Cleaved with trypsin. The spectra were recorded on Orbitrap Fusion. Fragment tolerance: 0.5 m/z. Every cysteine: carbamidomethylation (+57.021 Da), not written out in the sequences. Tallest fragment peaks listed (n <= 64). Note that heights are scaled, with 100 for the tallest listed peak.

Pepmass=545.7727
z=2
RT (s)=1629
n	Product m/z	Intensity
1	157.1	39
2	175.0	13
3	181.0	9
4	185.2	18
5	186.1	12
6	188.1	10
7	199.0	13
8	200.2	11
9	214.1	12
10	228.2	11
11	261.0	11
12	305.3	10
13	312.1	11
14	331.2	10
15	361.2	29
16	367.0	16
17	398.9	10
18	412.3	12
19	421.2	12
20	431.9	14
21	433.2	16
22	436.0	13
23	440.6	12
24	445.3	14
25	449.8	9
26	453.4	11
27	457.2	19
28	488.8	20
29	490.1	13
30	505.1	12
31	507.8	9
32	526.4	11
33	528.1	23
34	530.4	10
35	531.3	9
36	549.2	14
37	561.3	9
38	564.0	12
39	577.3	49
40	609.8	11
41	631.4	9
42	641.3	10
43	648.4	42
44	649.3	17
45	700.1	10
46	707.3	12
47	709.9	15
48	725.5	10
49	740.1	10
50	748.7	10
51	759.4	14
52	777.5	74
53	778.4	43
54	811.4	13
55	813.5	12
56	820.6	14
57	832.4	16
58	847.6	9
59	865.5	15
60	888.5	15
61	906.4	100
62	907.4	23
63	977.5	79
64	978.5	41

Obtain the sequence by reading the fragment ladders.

The precursor appears at m/z 545.7727 with charge 2+; its neutral mass is 1089.531 Da.

The y ions, taken from the C-terminus, build up from water plus a proton (19.018):
y1 175.0: +156.0 = R
y? 361.2: +186.2 = a gap consistent with W, or A + D, or E + G, or S + V
y? 577.3: +216.1 = a gap consistent with D + T, or E + S
y? 648.4: +71.1 = A
y? 777.5: +129.1 = E
y? 906.4: +128.9 = E
y? 977.5: +71.1 = A
Interval from the last y ion to the full peptide (MH+): 113.0 = L/I

Partial sequence: LAEEA<gap 216.1><gap 186.2>R. L stands for leucine or isoleucine, which have the same mass.

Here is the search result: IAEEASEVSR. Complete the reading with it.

216.1 = SE (calculated 216.075)
186.2 = VS (calculated 186.100)
Whole peptide: calculated 1089.530 Da, measured 1089.531.

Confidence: 0.99
Fragment assignments: 906.4: y8 | 977.5: y9 | 777.5: y7 | 577.3: y5 | 778.4: y7 M+1 | 648.4: y6 | 978.5: y9 M+1 | 157.1: a2 | 361.2: y3 | 907.4: y8 M+1 | 185.2: b2 | 649.3: y6 M+1 | 888.5: y8-H2O or a9 | 759.4: y7-H2O | 175.0: y1 | 811.4: b8-H2O